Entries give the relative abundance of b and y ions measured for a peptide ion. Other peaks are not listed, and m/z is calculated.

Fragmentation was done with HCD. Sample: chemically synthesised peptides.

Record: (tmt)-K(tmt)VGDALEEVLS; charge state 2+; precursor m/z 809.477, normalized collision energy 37
219.13 5 y2
465.29 24 b5++
521.84 23 b6++
586.36 63 b7++
587.43 3 b1
650.88 100 b8++
700.41 13 b9++
858.54 7 b4
929.58 4 b5
1042.67 3 b6
1171.71 4 b7
1300.75 5 b8

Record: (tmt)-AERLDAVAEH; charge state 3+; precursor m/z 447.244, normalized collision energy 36
156.08 100 y1
285.12 5 y2
293.68 8 b3++
301.21 3 b1
356.16 6 y3
407.73 66 b5++
430.25 6 b2
443.25 30 b6++
455.22 2 y4
492.79 37 b7++
526.26 3 y5
528.31 42 b8++
592.83 35 b9++
641.29 1 y6
814.46 2 b5
885.50 3 b6
984.57 3 b7
1055.60 2 b8

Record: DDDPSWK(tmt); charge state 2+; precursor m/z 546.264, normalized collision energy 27
231.06 11 b2
346.09 15 b3
373.72 100 y4++
376.28 45 y1
431.24 15 y5++
443.14 4 b4
530.17 3 b5
562.36 28 y2
649.39 24 y3
716.25 2 b6
746.44 20 y4
861.47 2 y5

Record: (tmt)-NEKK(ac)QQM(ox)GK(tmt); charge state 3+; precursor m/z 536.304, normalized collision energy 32
290.67 12 y3++
301.18 4 b3++
354.70 11 y4++
376.28 24 y1
386.23 26 b4++
418.73 5 y5++
433.30 100 y2
450.26 30 b5++
503.78 18 y6++
514.29 21 b6++
580.33 58 y3
587.81 5 b7++
601.35 35 b3
708.39 44 y4
771.46 27 b4
836.45 12 y5
899.51 13 b5

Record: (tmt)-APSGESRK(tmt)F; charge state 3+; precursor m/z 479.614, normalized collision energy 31
166.09 4 y1
301.21 22 b1
340.23 1 y3++
383.74 100 y4++
457.75 5 b7++
476.77 2 y6++
485.29 8 b3
520.29 2 y7++
523.34 19 y2
542.31 15 b4
568.82 49 y8++
671.36 53 b5
758.39 2 b6
1136.63 1 y8

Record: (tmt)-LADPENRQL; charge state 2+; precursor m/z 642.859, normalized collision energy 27
343.25 5 b1
414.29 3 b2
513.28 10 b7++
529.32 100 b3
530.30 25 y4
577.31 5 b8++
755.41 9 b5
756.40 79 y6
871.43 1 y7
942.46 3 y8

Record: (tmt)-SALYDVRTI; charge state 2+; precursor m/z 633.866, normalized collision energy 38
132.10 1 y1
233.15 8 y2
317.20 10 b1
388.24 13 b2
389.25 4 y3
488.32 100 y4
501.32 18 b3
517.80 9 b7++
568.32 2 b8++
603.35 1 y5
664.39 7 b4
766.41 1 y6
779.41 55 b5
878.48 3 b6
879.49 2 y7
950.53 2 y8

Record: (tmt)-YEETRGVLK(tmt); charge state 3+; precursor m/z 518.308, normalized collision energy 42
245.18 3 y2++
376.28 100 y1
393.23 20 b1
401.28 8 y5++
451.80 63 y6++
454.74 11 b5++
483.25 4 b6++
489.36 59 y2
516.32 10 y7++
522.28 40 b2
532.78 5 b7++
580.85 9 y8++
588.43 12 y3
589.32 8 b8++
645.45 41 y4
651.32 41 b3
752.37 11 b4

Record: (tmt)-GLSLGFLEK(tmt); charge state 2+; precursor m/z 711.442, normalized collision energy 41
287.19 68 b1
376.28 80 y1
400.28 53 b2
487.31 100 b3
505.32 45 y2
600.39 36 b4
618.40 39 y3
657.41 75 b5
765.47 19 y4
804.48 65 b6
822.49 53 y5
917.57 31 b7
935.58 18 y6
1022.61 24 y7
1046.61 23 b8
1135.69 6 y8